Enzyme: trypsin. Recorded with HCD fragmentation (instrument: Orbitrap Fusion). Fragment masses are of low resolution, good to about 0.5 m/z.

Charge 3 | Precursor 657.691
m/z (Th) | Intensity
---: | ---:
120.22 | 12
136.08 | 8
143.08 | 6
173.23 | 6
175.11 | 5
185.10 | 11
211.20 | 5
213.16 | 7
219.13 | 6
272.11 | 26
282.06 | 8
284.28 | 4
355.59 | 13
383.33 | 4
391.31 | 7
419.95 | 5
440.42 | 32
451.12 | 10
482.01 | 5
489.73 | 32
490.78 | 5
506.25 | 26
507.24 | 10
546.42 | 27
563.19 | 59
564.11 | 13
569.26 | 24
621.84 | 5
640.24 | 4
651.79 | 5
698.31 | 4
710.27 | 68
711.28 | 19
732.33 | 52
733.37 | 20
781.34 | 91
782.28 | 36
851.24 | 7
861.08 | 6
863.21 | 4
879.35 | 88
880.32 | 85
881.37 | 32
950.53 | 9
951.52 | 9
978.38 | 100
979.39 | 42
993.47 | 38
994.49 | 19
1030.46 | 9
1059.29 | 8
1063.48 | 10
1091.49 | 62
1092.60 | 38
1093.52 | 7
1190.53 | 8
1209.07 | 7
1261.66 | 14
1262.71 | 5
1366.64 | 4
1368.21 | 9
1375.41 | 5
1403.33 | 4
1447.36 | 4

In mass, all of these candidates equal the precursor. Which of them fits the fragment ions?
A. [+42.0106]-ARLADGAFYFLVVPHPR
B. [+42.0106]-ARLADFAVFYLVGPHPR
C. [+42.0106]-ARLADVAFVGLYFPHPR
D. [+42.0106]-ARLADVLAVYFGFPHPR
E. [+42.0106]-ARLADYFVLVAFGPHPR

(E)

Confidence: 99%
Explained peaks:
* 175.11 = y1
* 272.11 = y2
* 506.25 = y4
* 563.19 = y5
* 282.06 = y5^2
* 710.27 = y6
* 355.59 = y6^2
* 781.34 = y7
* 993.47 = y9
* 383.33 = b3
* 569.26 = b5
* 732.33 = b6
* 879.35 = b7
* 978.38 = b8
* 489.73 = b8^2
* 1091.49 = b9
* 546.42 = b9^2
* 1190.53 = b10
* 1261.66 = b11
* 1063.48 = a9
* 440.42 = b7^2 or y8^2
* 651.79 = parent-H2O^3
* 136.08 = imm Y
* 507.24 = y4 M+1
* 564.11 = y5 M+1
* 711.28 = y6 M+1
* 782.28 = y7 M+1
* 979.39 = b8 M+1
* 994.49 = y9 M+1
* 1262.71 = b11 M+1